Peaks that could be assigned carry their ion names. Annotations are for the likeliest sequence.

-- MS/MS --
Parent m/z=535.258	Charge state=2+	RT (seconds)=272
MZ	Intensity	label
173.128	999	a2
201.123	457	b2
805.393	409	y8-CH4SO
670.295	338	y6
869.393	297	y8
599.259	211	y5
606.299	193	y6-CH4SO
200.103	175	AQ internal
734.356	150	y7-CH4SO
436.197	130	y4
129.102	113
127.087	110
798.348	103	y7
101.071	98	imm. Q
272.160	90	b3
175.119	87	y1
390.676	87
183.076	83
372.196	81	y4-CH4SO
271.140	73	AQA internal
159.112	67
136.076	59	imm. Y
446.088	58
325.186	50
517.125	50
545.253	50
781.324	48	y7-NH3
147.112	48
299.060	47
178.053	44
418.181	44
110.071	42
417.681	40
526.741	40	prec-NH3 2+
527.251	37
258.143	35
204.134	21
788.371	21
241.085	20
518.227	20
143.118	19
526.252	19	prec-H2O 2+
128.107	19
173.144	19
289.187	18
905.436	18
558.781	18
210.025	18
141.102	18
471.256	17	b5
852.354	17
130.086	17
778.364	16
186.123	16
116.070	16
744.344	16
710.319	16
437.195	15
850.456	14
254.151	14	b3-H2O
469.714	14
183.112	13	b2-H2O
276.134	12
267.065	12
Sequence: TVAQAYGGM(ox)R (very high, 99%)
Modifications: oxidation on M9 | Chemical formula: C44H72N14O15S | Backbone bonds with an ion: 6 of 9 | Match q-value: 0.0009 | Protein's organism: Dictyostelium discoideum | Specificity: one end was not made by the enzyme

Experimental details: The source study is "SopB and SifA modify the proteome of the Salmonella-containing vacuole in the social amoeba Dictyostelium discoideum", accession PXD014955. The study's record names Dictyostelium discoideum and Salmonella enterica subsp. enterica serovar Typhimurium str. 14028S. Cleaved with trypsin. MS instrument: Q Exactive | fragmentation: HCD.